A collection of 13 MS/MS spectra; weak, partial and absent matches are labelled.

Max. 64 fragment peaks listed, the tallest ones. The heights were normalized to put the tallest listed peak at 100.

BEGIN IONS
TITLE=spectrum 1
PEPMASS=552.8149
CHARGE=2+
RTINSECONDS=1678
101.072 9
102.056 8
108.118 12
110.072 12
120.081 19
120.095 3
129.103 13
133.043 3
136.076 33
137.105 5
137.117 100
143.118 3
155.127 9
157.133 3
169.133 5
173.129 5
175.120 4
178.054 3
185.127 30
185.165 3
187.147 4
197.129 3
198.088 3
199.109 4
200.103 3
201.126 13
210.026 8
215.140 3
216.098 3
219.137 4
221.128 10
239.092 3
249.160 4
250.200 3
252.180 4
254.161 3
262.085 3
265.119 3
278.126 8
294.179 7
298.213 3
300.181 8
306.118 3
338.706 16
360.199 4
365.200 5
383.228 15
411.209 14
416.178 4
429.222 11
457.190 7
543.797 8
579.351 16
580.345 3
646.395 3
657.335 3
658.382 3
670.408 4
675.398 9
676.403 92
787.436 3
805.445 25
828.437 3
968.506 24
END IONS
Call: K(+8.01)YEPPVPTR(+10.01) - 0.99
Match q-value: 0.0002 | Observed mass: 1103.615 Da
Peak identities: immonium E at 102.06 | immonium Y at 136.08 | internal PV-CO at 169.13 | y1 at 185.13 | internal PV at 197.13 | internal PT at 199.11 | b2 at 300.18 | y6++ at 338.71 | y3 at 383.23 | b3-H2O at 411.21 | b3 at 429.22 | y5 at 579.35 | y6 at 676.40 | y7-H2O at 787.44 | y7 at 805.45 | y8 at 968.51

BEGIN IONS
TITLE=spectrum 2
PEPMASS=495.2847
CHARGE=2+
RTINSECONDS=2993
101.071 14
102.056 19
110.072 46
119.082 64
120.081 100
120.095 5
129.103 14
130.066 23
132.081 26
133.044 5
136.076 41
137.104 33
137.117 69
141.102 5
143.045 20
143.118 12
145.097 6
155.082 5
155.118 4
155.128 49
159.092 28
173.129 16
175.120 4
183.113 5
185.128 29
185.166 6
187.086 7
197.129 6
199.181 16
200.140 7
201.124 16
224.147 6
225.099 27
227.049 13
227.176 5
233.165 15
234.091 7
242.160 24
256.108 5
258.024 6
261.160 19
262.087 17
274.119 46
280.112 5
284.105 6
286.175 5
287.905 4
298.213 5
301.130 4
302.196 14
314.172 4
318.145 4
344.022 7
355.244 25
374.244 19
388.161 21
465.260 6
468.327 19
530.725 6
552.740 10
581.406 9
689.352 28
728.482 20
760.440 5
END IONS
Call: TC(+57.02)FIILSK(+8.01) - 0.99
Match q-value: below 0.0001 | Observed mass: 988.555 Da
Peak identities: immonium F at 120.08 | immonium C(cam) at 133.04 | y1-H2O at 137.12 | y1 at 155.13 | y2-H2O at 224.15 | a2 at 234.09 | y2 at 242.16 | b2 at 262.09 | y3 at 355.24 | internal FII at 374.24 | y4 at 468.33 | y5 at 581.41 | y6 at 728.48

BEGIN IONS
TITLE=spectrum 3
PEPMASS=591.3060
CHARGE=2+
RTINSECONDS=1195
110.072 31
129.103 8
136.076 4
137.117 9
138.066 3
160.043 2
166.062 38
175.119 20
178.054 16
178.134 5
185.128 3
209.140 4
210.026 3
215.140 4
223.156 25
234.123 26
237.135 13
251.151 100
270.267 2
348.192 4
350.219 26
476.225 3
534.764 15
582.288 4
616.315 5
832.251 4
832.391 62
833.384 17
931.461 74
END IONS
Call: unidentified
Observed mass: 1180.597 Da

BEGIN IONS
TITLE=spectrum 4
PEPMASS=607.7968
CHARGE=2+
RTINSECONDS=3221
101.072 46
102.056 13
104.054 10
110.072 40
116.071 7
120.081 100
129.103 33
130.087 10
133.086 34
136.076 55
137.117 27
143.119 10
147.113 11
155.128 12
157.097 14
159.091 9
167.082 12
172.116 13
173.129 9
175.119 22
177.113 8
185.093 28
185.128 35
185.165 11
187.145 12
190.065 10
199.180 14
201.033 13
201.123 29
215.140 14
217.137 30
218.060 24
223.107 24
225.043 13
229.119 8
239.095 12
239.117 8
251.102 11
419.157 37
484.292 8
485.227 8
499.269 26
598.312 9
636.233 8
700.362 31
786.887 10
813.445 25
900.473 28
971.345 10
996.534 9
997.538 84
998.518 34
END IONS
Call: GC(+57.02)PSLSELWR(+10.01) - 0.99
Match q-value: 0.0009 | Observed mass: 1213.579 Da
Peak identities: immonium E at 102.06 | immonium W at 159.09 | y1 at 185.13 | a2 at 190.07 | b2 at 218.06 | y3 at 484.29 | y8++ at 499.27 | y5 at 700.36 | y6 at 813.45 | y7 at 900.47 | y8 at 997.54

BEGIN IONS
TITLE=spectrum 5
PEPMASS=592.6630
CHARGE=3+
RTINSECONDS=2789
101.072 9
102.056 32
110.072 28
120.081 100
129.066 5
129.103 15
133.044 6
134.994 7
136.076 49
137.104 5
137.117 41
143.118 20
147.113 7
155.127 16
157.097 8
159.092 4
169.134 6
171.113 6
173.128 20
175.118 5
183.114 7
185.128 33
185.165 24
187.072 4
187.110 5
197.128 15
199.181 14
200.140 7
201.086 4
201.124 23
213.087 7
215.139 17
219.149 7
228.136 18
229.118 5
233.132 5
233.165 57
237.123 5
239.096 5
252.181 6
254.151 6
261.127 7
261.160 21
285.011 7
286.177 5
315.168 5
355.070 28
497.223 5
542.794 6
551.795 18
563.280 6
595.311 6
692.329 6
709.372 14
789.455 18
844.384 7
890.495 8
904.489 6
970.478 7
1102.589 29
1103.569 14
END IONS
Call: IFVGGLSPDTPEEK(+8.01)IR(+10.01) - 0.65
Observed mass: 1774.967 Da
Peak identities: immonium E at 102.06 | immonium F at 120.08 | y1 at 185.13 | internal GGL at 228.14 | a2 at 233.17 | b2 at 261.16 | internal GGLS at 315.17 | y9-H2O++ at 542.79 | y9++ at 551.80 | y10++ at 595.31 | y6 at 789.46 | y7 at 890.50 | y9 at 1102.59

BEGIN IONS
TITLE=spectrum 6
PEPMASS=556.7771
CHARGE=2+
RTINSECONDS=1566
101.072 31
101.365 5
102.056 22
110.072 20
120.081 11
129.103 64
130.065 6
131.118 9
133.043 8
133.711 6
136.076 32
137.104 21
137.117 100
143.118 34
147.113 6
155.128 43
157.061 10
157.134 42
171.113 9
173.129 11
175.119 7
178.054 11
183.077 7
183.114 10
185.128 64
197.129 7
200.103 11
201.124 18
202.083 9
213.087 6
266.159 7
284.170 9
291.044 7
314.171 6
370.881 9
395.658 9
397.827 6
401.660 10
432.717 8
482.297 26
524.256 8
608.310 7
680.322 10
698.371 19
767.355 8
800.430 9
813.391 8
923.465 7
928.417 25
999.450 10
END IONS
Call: LADDSEPTVR(+10.01) - 0.99
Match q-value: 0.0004 | Observed mass: 1111.540 Da
Peak identities: immonium E at 102.06 | a2 at 157.13 | b2 at 185.13 | y4 at 482.30 | y6 at 698.37 | y7 at 813.39 | b9 at 928.42 | y9 at 999.45

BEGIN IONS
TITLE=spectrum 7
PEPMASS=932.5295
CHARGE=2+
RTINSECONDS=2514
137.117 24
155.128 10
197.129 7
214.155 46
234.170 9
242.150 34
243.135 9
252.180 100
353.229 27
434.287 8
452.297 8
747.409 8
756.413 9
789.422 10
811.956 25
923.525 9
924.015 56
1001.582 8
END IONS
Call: QIIEQDK(+8.01)HALLDVTPK(+8.01) - 0.90
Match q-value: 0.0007 | Observed mass: 1863.044 Da
Peak identities: y1-H2O at 137.12 | y1 at 155.13 | a2 at 214.16 | y2-H2O at 234.17 | b2 at 242.15 | internal IE at 243.14 | y2 at 252.18 | y3 at 353.23 | y4-H2O at 434.29 | y4 at 452.30 | b13-H2O++ at 747.41 | b13++ at 756.41 | y14++ at 811.96 | precursor-H2O++ at 923.53 | precursor-NH3++ at 924.02 | y9 at 1001.58

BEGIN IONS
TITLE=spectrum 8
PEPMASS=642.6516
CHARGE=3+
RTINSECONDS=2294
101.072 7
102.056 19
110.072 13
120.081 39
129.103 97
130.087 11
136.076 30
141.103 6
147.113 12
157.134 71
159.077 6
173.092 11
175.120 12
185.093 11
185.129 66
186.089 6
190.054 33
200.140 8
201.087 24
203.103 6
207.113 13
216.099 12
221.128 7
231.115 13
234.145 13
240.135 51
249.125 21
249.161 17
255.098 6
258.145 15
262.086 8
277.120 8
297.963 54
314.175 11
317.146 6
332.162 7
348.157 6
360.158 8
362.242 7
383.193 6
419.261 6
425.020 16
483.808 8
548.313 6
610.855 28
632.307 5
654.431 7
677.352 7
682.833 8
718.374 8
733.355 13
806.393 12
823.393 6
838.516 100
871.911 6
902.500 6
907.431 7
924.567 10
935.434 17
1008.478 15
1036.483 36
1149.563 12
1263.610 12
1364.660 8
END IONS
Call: IAEFTTNLTEEEEK(+57.02)SK - 0.40 or IAEFTTNLTEEEE(+57.02)KSK - 0.25
Observed mass: 1924.933 Da
Peak identities for the leading candidate: immonium E at 102.06 | immonium F at 120.08 | y1-H2O at 129.10 | y1-NH3 at 130.09 | y1 at 147.11 | a2 at 157.13 | b2 at 185.13 | y2 at 234.15 | b3 at 314.18 | internal TTN at 317.15 | internal AEF at 348.16 | y3 at 419.26 | y10++ at 632.31 | y5 at 677.35 | y11++ at 682.83 | y12++ at 733.36 | y6 at 806.39 | y7 at 935.43 | y8 at 1036.48 | y9 at 1149.56 | y10 at 1263.61 | y11 at 1364.66

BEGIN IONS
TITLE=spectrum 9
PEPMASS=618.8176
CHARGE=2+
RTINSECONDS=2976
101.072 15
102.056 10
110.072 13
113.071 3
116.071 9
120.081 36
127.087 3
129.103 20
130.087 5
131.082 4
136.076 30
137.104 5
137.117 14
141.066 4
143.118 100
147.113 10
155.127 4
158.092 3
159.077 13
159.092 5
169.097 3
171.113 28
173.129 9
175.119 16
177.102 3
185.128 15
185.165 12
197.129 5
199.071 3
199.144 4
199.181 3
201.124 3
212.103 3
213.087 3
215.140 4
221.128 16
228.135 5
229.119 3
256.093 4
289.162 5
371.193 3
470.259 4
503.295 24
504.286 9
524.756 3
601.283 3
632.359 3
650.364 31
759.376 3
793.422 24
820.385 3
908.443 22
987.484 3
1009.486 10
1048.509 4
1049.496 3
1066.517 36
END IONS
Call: GIGTDE(+14.02)FTLNR - 0.90
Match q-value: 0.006 | Observed mass: 1235.621 Da
Peak identities: immonium F at 120.08 | internal GT-CO at 131.08 | internal GT-H2O at 141.07 | a2 at 143.12 | y1-NH3 at 158.09 | internal GT at 159.08 | b2 at 171.11 | y1 at 175.12 | internal TL-H2O at 197.13 | internal TL at 215.14 | b3 at 228.14 | y2 at 289.16 | y4 at 503.30 | y9-H2O++ at 524.76 | y5-H2O at 632.36 | y5 at 650.36 | y6 at 793.42 | y7 at 908.44 | y8 at 1009.49 | y9-H2O at 1048.51 | y9-NH3 at 1049.50 | y9 at 1066.52

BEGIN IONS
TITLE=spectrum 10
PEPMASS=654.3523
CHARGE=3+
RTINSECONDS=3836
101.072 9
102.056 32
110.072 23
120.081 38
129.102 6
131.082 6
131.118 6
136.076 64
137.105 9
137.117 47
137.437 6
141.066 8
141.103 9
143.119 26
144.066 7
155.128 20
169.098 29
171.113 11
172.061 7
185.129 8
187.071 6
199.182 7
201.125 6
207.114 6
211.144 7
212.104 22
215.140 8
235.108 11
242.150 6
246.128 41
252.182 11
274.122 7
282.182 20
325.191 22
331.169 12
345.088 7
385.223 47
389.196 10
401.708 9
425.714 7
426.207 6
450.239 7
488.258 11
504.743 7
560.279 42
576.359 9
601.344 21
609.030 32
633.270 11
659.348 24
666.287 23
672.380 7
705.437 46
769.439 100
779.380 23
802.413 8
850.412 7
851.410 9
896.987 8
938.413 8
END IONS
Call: YAIC(+57.02)SALAASALPALVM(+15.99)SK(+8.01) - 0.99
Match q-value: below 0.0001 | Observed mass: 1960.035 Da
Peak identities: immonium Y at 136.08 | y1-H2O at 137.12 | y1 at 155.13 | a2 at 207.11 | b2 at 235.11 | internal ALP at 282.18 | y7++ at 385.22 | y3 at 389.20 | y4 at 488.26 | y5 at 601.34 | b6 at 666.29 | y6 at 672.38 | y7-CH4SO at 705.44 | y7 at 769.44 | b7 at 779.38 | b8 at 850.41

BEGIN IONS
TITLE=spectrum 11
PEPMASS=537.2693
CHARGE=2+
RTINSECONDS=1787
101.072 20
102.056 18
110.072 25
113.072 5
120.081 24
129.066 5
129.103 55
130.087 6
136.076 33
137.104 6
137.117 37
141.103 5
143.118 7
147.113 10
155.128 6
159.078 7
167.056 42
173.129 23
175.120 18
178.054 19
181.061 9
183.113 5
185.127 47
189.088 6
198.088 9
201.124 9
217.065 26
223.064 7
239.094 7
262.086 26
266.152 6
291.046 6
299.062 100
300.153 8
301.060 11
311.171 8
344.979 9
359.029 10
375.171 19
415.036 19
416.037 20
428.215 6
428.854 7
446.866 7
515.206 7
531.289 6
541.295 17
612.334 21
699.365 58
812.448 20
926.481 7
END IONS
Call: M(+15.99)NLSAIQDR(+10.01) - 0.99
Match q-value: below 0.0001 | Observed mass: 1072.524 Da
Peak identities: immonium Q at 101.07 | y1 at 185.13 | b2-CH4SO at 198.09 | b2 at 262.09 | y2 at 300.15 | b3-CH4SO at 311.17 | b3 at 375.17 | y3 at 428.22 | y4 at 541.30 | y5 at 612.33 | y6 at 699.37 | y7 at 812.45 | y8 at 926.48

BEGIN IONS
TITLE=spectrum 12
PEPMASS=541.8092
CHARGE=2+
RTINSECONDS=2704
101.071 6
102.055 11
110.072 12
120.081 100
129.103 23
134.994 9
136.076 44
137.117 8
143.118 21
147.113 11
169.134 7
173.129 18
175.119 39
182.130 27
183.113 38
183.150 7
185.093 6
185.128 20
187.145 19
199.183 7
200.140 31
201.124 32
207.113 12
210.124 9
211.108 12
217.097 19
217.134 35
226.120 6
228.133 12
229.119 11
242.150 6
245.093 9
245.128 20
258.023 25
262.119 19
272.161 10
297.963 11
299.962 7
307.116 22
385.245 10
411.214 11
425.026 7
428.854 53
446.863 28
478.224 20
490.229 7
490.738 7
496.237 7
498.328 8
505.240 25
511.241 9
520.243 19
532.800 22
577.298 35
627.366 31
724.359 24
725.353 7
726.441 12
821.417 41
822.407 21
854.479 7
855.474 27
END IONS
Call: QVEVELLSR(+10.01) - 0.99
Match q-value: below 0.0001 | Observed mass: 1081.604 Da
Peak identities: a1 at 101.07 | immonium E at 102.06 | y1 at 185.13 | a2 at 200.14 | b2-H2O at 210.12 | b2-NH3 at 211.11 | b2 at 228.13 | y2 at 272.16 | y3 at 385.25 | y4 at 498.33 | precursor-H2O++ at 532.80 | y5 at 627.37 | y6 at 726.44 | y7 at 855.47

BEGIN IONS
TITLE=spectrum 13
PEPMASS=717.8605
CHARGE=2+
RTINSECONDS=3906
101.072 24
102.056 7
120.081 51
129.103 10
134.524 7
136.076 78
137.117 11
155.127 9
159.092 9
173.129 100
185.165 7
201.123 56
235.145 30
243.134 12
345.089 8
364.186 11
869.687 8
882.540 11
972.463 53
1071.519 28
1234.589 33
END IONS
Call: no peptide assigned
Observed mass: 1433.706 Da

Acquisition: Sample details: organism: Homo sapiens; hepatitis C virus; strain: Huh7.5; material: cell lysate streptavidin pull-down; extract: biotinylated proteins, streptavidin enrichment, in-gel trypsin digest. Protein cleavage by trypsin. Instrument = Q Exactive; fragmentation = HCD.